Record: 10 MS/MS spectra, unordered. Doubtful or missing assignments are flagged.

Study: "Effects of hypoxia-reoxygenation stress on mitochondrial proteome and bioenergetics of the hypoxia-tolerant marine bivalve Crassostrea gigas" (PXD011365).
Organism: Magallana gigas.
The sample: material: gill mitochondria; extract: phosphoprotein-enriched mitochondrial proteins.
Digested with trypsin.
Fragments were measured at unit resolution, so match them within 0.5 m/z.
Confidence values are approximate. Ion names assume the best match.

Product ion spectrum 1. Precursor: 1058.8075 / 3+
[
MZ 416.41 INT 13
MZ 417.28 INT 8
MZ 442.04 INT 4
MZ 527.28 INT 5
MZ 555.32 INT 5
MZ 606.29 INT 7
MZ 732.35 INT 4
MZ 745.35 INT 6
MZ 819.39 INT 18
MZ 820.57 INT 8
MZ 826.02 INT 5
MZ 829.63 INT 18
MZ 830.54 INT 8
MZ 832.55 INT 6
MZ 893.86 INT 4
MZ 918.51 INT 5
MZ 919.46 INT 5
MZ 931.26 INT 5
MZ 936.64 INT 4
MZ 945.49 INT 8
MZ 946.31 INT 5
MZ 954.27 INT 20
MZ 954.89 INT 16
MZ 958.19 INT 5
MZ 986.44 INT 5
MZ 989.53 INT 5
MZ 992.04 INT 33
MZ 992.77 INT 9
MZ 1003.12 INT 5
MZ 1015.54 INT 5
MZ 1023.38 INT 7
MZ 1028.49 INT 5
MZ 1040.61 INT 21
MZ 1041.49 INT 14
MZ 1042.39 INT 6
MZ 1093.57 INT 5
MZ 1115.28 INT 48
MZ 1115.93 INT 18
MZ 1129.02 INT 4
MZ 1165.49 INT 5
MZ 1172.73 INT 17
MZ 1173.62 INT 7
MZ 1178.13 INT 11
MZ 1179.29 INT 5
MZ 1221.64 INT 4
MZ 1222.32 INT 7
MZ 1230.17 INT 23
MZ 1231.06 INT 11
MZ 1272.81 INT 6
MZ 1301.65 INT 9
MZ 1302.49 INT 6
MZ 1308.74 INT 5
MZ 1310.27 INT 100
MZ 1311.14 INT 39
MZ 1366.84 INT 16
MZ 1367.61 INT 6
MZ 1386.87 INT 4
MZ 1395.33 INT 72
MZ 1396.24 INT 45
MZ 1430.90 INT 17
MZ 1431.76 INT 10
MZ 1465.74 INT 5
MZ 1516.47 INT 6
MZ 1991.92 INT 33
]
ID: no peptide assigned

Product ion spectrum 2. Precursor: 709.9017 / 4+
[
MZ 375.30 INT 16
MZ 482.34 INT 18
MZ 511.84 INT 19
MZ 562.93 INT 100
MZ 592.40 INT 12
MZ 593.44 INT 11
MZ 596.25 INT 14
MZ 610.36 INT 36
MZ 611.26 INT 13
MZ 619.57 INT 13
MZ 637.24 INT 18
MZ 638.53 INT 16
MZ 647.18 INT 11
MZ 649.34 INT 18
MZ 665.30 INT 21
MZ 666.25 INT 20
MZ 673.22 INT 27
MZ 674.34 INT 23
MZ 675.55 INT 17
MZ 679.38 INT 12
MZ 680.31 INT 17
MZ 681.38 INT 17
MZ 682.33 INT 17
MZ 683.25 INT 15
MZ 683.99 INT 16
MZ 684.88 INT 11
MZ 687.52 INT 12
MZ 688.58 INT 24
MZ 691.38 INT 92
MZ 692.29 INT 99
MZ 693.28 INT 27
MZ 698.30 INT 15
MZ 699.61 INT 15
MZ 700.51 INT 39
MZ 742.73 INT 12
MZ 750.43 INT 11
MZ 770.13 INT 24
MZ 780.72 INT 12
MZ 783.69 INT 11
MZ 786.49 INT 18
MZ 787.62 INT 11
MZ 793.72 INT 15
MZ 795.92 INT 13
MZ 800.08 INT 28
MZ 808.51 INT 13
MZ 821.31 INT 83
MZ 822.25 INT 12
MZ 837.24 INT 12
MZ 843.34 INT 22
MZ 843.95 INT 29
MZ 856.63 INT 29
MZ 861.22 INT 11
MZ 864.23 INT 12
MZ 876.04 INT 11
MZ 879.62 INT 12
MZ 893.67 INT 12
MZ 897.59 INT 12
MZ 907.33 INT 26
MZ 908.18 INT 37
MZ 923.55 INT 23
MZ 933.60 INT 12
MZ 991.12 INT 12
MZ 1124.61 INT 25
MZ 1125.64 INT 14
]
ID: unassigned

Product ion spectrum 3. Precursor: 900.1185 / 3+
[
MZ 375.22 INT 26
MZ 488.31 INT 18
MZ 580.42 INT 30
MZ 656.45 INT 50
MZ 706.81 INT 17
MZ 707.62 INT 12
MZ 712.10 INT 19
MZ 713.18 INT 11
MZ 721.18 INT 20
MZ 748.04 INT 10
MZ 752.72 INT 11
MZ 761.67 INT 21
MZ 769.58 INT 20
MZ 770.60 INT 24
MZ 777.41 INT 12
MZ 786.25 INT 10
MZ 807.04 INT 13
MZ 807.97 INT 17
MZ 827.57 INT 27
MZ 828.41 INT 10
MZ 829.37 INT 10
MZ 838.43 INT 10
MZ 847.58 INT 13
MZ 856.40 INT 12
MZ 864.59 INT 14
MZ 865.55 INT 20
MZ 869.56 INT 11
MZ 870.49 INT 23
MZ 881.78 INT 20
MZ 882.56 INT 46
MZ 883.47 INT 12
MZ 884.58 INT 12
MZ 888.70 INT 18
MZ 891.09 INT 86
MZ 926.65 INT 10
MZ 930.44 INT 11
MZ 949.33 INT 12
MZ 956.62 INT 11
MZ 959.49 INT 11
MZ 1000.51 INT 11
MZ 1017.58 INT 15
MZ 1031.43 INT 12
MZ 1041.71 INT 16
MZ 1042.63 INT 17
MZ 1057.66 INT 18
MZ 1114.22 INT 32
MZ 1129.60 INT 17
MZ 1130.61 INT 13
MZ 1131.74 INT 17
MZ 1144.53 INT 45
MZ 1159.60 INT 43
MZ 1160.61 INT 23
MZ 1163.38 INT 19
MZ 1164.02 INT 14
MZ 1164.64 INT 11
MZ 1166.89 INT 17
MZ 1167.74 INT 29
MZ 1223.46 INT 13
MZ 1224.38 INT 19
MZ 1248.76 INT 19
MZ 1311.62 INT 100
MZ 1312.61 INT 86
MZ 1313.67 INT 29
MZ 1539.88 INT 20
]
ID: no reliable match

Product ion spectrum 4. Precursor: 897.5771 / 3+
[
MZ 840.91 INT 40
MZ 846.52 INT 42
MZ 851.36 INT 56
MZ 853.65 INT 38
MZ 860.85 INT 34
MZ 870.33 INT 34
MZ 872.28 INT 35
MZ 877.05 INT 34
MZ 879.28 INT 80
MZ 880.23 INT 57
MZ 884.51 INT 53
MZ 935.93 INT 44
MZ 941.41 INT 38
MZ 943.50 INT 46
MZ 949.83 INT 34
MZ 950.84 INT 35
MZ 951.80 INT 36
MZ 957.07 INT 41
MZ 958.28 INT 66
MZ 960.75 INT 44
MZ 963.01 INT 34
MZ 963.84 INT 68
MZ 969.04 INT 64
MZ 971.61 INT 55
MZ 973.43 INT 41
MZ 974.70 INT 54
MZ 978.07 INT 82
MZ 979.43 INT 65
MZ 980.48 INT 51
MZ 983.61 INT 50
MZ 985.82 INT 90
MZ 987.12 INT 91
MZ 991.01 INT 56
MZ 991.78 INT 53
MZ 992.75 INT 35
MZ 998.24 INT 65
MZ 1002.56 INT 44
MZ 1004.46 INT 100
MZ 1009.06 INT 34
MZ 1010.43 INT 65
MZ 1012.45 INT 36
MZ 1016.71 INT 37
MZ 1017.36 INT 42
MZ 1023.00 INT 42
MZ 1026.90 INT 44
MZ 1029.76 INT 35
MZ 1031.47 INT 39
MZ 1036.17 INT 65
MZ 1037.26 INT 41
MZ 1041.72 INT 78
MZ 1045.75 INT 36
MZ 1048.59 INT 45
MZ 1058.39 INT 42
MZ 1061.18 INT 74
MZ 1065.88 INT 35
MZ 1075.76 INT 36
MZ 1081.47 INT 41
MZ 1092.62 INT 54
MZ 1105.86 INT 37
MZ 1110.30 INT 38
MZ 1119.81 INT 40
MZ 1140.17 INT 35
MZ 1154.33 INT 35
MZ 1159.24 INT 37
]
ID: unidentified

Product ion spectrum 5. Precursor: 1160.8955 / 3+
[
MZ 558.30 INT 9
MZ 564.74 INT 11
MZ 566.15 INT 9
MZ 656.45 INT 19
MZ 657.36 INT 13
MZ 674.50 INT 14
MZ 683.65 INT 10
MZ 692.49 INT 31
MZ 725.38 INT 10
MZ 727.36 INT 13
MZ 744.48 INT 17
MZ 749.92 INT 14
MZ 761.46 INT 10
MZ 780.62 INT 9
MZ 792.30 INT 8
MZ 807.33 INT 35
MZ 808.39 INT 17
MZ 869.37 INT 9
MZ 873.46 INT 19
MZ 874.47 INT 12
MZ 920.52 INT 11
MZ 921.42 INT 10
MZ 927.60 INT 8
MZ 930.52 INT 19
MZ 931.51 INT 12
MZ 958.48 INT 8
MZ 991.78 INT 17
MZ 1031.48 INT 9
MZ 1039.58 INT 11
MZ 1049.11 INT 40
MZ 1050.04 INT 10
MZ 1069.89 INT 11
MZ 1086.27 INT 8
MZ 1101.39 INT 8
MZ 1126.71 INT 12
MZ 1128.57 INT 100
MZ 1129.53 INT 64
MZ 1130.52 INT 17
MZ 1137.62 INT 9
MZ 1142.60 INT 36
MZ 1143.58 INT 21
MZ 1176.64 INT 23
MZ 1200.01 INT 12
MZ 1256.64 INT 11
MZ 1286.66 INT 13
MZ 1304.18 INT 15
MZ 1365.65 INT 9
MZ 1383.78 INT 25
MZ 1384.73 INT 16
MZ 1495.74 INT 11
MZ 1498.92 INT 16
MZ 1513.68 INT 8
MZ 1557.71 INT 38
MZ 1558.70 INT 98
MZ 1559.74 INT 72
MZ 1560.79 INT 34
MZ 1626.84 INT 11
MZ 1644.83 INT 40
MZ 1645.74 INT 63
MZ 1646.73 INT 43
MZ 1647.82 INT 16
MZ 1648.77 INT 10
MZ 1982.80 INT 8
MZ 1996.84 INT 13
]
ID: no peptide assigned

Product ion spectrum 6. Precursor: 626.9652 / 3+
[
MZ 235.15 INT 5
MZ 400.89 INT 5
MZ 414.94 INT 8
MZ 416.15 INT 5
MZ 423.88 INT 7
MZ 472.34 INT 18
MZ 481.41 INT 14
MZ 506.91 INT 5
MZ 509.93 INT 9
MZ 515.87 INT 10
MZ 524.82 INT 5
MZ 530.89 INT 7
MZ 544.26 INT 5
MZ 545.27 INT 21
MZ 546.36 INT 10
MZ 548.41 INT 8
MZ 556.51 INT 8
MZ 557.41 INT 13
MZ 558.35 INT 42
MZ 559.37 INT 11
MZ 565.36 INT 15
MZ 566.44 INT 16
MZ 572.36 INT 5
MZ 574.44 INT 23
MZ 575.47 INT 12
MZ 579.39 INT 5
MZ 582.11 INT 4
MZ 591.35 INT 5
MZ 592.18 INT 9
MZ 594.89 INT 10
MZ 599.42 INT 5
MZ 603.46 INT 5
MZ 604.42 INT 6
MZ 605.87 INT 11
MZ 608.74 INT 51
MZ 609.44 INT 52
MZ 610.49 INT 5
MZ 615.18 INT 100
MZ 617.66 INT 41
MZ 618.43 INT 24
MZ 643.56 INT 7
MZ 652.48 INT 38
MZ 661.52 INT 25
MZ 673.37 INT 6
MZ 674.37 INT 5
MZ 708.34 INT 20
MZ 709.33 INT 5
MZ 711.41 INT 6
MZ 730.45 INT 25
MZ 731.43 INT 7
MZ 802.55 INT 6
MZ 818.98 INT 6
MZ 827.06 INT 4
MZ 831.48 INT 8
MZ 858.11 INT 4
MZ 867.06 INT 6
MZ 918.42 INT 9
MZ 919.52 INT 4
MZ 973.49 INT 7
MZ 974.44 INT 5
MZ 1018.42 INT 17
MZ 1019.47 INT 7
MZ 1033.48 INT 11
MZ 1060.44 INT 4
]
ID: unknown

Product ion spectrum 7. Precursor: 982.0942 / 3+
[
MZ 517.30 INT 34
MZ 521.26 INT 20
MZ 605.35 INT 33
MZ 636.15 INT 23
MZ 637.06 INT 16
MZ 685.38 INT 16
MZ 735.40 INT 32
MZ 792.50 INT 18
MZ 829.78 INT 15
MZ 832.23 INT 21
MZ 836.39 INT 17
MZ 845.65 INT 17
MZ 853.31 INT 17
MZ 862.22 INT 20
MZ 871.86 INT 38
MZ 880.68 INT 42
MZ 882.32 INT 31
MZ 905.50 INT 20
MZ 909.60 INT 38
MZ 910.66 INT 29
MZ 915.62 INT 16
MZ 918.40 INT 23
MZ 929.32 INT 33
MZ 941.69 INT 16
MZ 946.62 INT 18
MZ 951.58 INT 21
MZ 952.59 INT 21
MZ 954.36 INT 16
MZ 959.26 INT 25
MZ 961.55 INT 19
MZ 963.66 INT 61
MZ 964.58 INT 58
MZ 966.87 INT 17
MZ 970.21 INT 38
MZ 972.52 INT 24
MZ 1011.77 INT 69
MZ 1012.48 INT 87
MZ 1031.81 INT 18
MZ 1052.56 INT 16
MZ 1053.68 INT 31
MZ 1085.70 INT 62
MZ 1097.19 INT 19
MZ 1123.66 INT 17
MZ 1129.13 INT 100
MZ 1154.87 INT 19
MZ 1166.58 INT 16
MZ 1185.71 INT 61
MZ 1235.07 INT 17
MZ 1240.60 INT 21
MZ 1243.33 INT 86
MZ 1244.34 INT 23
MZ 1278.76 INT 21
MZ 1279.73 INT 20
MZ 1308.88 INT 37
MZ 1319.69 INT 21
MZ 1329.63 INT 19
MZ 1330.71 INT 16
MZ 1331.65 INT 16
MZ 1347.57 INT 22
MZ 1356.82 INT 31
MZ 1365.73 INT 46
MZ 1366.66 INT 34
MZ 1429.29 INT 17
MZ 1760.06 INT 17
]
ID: not identified

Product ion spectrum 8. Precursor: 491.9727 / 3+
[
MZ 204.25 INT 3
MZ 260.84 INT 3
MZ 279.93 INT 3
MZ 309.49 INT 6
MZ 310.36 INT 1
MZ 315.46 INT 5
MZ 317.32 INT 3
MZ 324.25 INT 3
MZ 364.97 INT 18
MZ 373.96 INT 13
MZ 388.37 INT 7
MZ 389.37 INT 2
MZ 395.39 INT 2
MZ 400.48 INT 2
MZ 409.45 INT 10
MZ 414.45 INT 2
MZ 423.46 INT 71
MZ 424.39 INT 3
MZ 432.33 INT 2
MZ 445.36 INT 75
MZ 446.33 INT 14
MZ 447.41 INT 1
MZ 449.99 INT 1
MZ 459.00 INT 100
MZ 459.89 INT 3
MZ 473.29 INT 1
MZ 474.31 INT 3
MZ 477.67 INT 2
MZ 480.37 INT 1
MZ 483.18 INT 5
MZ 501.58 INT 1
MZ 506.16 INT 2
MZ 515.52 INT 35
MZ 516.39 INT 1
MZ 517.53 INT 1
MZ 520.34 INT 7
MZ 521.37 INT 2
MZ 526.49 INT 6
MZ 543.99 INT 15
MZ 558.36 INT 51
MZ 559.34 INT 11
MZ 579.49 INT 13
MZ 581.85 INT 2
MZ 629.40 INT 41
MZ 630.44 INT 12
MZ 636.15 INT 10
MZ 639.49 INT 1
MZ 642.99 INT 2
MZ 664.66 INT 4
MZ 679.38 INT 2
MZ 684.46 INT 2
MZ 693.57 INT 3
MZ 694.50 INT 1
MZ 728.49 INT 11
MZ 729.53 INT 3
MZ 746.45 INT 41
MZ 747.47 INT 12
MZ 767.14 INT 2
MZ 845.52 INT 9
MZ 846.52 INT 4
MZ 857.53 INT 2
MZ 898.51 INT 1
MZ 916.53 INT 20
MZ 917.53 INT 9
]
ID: no peptide assigned

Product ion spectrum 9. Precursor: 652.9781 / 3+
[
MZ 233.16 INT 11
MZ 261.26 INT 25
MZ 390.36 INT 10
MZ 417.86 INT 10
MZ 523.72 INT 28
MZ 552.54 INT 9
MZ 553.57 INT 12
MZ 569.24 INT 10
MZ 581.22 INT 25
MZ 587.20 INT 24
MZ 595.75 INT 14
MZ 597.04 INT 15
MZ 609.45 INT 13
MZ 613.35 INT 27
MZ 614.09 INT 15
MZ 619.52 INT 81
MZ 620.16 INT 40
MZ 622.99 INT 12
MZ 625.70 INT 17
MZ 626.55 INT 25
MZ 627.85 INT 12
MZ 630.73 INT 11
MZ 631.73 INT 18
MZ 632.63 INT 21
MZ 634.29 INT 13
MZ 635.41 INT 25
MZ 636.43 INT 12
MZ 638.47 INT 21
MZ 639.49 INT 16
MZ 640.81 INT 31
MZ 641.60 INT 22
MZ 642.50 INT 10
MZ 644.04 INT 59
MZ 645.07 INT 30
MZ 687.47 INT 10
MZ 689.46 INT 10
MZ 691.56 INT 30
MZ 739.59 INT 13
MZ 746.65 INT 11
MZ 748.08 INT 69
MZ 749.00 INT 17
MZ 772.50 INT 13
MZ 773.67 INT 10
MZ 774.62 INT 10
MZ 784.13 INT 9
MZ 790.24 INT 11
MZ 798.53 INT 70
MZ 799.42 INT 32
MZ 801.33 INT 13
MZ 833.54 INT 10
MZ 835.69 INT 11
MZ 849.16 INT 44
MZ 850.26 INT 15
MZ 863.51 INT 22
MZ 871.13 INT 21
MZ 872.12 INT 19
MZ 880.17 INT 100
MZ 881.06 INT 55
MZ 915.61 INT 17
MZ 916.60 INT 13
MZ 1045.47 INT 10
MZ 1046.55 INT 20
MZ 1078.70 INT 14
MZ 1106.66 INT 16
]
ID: unidentified

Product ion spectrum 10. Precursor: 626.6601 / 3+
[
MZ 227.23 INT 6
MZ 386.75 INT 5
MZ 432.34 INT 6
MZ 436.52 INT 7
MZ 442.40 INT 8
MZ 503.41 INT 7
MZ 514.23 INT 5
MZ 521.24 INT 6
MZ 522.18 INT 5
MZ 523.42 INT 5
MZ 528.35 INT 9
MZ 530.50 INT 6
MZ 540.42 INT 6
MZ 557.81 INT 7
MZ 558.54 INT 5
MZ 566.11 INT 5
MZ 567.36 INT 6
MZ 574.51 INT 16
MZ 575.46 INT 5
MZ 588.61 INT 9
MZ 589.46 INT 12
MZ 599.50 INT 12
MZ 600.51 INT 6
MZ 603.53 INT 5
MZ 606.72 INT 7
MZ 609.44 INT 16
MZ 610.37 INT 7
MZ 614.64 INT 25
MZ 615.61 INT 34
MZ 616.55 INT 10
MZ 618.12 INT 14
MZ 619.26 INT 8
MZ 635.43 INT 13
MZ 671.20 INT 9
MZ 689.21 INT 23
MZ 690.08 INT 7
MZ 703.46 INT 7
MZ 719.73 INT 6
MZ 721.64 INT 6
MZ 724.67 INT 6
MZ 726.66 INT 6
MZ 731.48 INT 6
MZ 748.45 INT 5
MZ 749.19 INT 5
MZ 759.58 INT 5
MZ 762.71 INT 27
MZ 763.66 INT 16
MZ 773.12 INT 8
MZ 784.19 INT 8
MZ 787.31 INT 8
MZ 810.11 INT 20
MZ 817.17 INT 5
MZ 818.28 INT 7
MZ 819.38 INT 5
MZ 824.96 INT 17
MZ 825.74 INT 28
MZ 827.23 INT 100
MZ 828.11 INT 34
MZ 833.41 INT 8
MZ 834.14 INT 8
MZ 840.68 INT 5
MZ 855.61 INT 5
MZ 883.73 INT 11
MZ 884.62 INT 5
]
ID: unidentified